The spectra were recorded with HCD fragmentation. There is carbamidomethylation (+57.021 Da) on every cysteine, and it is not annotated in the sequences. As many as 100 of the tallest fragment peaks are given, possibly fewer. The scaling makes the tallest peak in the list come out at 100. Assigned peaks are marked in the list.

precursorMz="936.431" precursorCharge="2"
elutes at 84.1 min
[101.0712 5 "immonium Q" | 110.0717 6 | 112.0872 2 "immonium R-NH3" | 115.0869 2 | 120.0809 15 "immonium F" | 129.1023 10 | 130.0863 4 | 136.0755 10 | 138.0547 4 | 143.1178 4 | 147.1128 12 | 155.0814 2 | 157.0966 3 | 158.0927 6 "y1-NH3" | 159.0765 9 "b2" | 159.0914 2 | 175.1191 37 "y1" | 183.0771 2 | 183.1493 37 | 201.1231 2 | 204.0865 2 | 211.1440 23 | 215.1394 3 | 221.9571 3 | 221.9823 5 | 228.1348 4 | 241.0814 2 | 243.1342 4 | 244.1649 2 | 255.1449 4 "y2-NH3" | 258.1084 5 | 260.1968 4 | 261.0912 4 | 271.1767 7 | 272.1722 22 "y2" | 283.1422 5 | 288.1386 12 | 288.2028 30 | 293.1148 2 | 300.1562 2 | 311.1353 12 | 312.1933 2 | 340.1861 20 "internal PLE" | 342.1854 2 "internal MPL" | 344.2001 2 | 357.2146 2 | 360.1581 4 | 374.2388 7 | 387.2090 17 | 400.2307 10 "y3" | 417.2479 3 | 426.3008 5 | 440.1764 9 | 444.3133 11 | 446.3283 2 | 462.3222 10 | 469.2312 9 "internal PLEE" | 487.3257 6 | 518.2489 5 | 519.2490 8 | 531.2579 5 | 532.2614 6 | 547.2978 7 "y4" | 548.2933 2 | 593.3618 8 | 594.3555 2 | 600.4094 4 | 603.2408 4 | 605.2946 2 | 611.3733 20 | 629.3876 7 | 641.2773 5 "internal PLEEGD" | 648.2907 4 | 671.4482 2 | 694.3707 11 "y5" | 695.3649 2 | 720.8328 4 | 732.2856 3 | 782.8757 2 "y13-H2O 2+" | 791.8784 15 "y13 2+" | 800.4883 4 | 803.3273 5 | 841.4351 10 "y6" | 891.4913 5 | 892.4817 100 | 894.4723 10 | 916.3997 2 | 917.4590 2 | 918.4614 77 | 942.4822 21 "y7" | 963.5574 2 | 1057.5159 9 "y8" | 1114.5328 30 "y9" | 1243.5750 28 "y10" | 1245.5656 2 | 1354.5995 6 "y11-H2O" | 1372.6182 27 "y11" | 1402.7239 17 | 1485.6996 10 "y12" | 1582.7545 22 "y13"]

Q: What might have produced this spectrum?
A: SAMPLEEGDTFFFQPR
Confidence: 99%
Alternative assignments: nothing close

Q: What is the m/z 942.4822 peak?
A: At m/z 942.4822: y7, corresponding to the last 7 residues (TFFFQPR), charge 1+.

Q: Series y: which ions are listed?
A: y1, y2, y3, y4, y5, y6, y7, y8, y9, y10, y11, y12 and y13.